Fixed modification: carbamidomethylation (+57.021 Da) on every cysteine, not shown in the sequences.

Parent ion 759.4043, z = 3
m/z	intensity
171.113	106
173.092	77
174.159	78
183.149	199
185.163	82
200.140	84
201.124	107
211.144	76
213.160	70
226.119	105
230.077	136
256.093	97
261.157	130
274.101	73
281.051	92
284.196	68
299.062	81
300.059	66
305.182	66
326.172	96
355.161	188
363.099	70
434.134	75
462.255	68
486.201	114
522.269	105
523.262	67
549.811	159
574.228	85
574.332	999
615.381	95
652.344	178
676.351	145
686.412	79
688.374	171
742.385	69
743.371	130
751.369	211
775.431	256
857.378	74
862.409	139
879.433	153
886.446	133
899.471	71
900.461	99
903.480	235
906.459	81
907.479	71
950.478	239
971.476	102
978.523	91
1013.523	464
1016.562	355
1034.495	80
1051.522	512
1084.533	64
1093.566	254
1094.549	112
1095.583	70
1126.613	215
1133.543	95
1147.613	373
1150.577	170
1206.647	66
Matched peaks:
mz,ion
261.157,y2
522.269,y4
751.369,y6
862.409,y7-NH3
879.433,y7
899.471,b8
903.480,y16²⁺
950.478,y8
1013.523,b9
1034.495,y9-NH3
1051.522,y9
1126.613,b10
1133.543,y10-NH3
1150.577,y10
Candidate peptides:
1. LKDNVTLDNIVTAQTQNFNK	99%
Modifications: none
Intensity explained: 30%
Backbone bonds with an ion: 10 of 19
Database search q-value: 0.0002
Order taken from the database: L1-N4, V5-D8, T15-Q16, N17-F18, N19-K20

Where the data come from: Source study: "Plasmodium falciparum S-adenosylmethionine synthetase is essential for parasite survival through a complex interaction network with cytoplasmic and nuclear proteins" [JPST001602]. Sample details: organism: Plasmodium falciparum; strain: NF54; extract: streptavidin pull-down of biotinylated proteins; method: nanoLC-MS/MS Orbitrap Exploris 480 DDA positive mode. The protein sample was treated with trypsin for digestion. Fragmentation technique: HCD.